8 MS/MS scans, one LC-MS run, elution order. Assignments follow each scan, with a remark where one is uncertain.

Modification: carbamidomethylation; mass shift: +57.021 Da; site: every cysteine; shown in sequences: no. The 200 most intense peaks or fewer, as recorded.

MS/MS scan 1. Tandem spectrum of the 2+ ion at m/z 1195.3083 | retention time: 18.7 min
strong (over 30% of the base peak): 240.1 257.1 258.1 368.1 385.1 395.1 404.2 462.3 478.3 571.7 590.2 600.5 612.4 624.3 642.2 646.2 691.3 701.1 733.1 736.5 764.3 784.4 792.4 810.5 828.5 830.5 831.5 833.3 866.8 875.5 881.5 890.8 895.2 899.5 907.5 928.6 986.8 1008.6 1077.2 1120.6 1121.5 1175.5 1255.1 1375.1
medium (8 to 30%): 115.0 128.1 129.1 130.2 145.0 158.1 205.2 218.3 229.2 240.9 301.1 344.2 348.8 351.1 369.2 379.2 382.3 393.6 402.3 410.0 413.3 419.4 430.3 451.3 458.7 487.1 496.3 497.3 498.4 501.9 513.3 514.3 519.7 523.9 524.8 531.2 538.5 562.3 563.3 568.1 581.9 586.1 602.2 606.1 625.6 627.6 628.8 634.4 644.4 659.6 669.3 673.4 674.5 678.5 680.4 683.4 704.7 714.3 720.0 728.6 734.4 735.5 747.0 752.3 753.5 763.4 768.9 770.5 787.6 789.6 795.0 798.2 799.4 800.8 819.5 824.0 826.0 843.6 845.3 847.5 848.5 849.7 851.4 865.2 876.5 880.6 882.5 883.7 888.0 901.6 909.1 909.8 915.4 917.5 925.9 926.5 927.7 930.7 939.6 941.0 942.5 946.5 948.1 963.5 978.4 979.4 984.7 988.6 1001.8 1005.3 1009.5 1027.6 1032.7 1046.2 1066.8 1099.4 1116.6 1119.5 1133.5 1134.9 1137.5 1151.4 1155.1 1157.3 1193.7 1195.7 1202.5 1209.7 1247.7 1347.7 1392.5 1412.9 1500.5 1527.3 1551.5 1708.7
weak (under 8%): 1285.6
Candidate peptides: no confident match
Measured neutral mass: 2388.602 Da

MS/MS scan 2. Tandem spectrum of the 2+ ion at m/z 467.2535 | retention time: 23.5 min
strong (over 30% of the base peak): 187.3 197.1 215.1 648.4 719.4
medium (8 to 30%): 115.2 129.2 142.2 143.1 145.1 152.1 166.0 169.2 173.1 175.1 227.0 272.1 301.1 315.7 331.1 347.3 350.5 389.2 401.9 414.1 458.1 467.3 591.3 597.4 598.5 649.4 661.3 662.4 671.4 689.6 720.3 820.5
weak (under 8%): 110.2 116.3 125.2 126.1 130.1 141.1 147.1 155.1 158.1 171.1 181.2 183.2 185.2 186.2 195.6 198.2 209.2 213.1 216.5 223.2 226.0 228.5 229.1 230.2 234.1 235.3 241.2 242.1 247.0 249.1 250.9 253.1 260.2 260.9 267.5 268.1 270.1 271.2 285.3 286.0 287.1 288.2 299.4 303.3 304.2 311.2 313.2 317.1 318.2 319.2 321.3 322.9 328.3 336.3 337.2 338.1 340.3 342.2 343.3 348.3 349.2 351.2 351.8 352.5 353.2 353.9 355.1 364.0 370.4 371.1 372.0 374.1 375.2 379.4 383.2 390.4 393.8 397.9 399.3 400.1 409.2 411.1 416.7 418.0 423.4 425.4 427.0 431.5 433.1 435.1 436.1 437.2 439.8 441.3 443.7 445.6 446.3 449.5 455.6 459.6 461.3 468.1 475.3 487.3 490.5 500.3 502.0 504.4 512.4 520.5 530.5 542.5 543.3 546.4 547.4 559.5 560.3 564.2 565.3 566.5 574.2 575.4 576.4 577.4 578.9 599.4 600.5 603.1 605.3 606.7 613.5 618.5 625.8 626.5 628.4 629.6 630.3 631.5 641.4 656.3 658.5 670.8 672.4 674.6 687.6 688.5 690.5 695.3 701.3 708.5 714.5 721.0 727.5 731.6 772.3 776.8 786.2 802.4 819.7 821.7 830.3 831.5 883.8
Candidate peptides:
- LTAGSDTLR 90%
Mods: none
Share of listed intensity explained: 30%
Measured neutral mass: 932.492 Da
Annotated peaks: 719.4 = y7, 187.3 = a2, 648.4 = y6, 215.1 = b2, 197.1 = b2-H2O, 820.5 = y8, 720.3 = y7 iso1, 389.2 = y3, 649.4 = y6 iso1, 591.3 = y5, 175.1 = y1, 458.1 = p-H2O²⁺, 821.7 = y8 iso1, 390.4 = y3 iso1

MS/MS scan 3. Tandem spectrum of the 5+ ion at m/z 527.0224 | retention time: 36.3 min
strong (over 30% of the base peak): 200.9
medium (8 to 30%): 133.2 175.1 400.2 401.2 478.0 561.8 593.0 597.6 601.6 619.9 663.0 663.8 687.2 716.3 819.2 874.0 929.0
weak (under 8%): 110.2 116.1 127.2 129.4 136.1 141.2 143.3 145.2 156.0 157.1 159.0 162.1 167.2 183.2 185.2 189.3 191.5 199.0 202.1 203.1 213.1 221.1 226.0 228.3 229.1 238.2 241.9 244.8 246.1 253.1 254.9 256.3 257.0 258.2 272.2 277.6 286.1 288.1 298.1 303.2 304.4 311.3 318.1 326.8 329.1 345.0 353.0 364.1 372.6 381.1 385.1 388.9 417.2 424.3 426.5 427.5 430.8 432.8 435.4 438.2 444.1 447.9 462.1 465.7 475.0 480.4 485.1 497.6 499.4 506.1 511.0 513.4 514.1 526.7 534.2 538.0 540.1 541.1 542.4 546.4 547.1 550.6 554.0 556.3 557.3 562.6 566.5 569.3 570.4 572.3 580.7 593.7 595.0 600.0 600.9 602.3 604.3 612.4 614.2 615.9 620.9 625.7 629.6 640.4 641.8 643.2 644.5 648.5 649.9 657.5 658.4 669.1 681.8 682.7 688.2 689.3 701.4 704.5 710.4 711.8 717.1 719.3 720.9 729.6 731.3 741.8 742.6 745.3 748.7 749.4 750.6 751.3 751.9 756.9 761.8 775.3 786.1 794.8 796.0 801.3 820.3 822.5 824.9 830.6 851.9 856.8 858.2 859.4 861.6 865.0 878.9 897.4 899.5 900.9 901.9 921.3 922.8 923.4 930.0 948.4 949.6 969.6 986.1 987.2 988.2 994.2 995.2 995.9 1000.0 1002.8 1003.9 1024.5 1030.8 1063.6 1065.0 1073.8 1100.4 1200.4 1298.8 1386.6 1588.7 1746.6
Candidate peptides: unknown
Measured neutral mass: 2630.076 Da

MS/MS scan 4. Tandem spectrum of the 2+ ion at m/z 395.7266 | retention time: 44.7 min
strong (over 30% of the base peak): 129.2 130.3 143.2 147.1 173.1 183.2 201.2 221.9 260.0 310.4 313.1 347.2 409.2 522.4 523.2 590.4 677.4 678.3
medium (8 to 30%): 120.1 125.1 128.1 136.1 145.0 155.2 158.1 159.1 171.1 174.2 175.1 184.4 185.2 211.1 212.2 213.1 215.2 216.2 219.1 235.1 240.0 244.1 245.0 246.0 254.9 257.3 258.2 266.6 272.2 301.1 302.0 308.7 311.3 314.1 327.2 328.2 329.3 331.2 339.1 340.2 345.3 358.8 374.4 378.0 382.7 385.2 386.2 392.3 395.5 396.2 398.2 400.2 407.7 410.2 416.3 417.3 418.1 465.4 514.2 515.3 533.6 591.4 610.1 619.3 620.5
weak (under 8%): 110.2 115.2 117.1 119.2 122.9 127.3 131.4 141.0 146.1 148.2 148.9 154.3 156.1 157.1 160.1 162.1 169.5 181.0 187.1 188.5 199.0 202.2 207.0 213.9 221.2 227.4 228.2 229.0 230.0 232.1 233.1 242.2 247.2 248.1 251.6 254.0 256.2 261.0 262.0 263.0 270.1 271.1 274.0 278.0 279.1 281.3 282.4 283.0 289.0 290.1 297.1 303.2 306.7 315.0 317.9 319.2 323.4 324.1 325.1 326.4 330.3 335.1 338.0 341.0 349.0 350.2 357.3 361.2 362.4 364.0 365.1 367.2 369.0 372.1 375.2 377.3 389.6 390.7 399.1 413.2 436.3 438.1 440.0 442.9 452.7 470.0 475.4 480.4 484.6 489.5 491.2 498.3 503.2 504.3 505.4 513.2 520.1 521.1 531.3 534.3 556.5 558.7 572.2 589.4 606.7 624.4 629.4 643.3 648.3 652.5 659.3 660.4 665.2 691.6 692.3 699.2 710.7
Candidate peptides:
- LSGWSLK 90%
Mods: none
Share of listed intensity explained: 23%
Measured neutral mass: 789.439 Da
Annotated peaks: 677.4 = y6, 173.1 = a2, 590.4 = y5, 347.2 = y3, 678.3 = y6 iso1, 183.2 = b2-H2O, 147.1 = y1, 201.2 = b2, 129.2 = y1-H2O, 159.1 = imm(W), 591.4 = y5 iso1, 329.3 = y3-H2O, 515.3 = y4-H2O, 258.2 = b3, 531.3 = b5

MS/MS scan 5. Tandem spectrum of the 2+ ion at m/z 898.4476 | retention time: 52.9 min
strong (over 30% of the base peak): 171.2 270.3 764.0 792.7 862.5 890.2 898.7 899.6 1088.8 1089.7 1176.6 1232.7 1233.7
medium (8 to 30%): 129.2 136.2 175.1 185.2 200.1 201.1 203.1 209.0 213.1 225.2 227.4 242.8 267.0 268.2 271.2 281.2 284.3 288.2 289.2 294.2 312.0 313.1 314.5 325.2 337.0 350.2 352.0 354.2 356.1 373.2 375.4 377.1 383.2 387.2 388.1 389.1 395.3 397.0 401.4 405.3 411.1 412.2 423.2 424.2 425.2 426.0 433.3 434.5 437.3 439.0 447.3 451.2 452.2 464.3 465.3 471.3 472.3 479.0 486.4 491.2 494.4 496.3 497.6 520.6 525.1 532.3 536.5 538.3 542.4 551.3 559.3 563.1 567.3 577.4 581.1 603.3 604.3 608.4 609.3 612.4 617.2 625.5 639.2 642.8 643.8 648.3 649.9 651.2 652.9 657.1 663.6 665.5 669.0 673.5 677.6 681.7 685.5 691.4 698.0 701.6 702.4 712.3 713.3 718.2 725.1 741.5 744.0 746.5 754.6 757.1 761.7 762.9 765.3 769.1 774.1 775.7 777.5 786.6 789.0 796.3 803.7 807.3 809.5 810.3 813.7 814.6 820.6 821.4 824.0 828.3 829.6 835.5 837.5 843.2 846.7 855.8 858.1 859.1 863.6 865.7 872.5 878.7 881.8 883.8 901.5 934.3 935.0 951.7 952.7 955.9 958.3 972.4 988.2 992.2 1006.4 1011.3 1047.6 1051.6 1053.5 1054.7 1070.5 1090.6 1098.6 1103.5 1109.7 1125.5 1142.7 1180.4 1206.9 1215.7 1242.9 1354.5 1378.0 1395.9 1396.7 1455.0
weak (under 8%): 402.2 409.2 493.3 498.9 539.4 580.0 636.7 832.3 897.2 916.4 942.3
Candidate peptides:
- IGVMYGSPETTTGGNALK 95%
Mods: none
Share of listed intensity explained: 15%
Protein: Protein RecA (recA, A0A1S1P431)
Protein's organism: Methylorubrum extorquens
Measured neutral mass: 1794.881 Da
Annotated peaks: 1088.8 = y11, 1232.7 = y13, 270.3 = b3, 1233.7 = y13 iso1, 171.2 = b2, 764.0 = y15²⁺, 862.5 = y9, 777.5 = a8, 136.2 = imm(Y), 129.2 = y1-H2O, 863.6 = y9 iso1, 542.4 = y6-NH3, 383.2 = b4-H2O, 916.4 = b9-H2O

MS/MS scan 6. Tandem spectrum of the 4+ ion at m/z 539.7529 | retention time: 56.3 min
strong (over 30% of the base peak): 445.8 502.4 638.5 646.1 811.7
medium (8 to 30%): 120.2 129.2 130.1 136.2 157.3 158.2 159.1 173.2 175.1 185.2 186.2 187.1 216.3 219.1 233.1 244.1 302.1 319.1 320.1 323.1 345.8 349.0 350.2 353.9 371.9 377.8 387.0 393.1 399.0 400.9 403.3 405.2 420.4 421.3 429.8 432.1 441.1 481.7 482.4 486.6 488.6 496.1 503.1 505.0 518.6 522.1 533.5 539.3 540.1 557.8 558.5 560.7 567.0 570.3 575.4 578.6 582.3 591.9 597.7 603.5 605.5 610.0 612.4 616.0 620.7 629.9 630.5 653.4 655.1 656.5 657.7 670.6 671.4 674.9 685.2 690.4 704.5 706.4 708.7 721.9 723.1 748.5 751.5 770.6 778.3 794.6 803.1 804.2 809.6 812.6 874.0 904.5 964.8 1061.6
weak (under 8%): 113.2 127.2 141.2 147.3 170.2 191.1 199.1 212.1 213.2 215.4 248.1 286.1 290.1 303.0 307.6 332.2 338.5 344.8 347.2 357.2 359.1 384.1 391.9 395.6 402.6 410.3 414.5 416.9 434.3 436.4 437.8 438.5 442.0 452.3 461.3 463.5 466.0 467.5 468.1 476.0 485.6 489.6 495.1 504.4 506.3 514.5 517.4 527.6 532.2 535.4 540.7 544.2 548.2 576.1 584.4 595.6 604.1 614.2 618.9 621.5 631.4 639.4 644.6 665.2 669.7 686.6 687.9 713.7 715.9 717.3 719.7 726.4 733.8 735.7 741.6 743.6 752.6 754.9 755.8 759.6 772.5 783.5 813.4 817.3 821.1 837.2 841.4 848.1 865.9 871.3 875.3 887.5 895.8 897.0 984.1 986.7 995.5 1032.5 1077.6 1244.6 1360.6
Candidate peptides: not identified
Measured neutral mass: 2154.982 Da

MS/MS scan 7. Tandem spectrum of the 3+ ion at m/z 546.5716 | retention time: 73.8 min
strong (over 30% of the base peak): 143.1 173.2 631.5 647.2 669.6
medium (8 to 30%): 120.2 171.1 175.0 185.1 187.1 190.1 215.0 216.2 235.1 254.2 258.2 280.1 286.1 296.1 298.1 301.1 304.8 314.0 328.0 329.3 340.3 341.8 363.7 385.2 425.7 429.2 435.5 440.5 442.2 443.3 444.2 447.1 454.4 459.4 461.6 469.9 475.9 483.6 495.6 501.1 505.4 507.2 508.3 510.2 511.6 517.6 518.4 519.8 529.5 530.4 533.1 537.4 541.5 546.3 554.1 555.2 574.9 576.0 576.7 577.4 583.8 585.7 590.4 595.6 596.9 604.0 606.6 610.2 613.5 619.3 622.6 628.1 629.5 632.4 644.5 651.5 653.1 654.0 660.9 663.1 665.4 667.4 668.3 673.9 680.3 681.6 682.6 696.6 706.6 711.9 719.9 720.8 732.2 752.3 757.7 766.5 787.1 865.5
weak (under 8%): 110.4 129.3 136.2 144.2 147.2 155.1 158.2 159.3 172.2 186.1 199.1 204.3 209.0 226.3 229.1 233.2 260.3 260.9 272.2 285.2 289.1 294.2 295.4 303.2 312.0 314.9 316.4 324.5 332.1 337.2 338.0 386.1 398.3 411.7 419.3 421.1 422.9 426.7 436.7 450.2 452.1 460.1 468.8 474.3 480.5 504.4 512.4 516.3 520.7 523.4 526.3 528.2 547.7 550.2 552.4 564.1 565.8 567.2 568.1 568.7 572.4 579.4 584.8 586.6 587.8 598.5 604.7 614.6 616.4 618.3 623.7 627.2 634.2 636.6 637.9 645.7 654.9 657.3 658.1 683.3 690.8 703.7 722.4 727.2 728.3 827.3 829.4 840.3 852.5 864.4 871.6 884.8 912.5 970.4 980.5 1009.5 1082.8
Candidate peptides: unassigned
Measured neutral mass: 1636.693 Da

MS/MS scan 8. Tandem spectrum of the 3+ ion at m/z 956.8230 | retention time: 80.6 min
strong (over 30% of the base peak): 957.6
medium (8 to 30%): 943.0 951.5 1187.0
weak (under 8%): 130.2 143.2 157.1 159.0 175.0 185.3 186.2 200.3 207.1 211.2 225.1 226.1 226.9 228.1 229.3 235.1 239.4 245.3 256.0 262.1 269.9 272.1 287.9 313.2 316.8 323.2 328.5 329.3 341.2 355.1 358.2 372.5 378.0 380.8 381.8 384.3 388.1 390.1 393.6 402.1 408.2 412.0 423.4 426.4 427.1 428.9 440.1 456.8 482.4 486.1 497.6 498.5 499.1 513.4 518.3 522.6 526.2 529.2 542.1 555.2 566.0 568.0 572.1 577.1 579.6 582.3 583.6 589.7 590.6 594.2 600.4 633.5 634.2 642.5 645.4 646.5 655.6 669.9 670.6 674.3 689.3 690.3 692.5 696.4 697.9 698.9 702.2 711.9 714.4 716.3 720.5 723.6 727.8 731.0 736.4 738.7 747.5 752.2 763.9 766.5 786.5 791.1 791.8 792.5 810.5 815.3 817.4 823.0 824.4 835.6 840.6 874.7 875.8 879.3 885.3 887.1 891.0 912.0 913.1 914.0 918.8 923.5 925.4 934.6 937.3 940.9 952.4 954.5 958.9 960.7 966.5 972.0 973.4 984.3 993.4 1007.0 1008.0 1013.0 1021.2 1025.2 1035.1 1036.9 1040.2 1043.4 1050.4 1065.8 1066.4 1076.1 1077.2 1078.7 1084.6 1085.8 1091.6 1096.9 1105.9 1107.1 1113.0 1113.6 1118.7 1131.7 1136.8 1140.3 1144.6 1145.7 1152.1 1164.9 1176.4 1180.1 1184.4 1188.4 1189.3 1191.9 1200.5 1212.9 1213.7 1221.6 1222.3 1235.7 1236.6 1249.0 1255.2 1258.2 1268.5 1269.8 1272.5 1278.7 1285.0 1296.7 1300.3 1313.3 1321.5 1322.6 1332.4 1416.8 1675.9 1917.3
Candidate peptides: unidentified
Measured neutral mass: 2867.447 Da

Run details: Source organism: Methylorubrum extorquens PA1. The sample: strain: PA1; material: bacterial cells. Proteolysis: trypsin. These are HCD spectra acquired on Orbitrap Fusion. The fragment scans are low resolution (about ±0.5 m/z).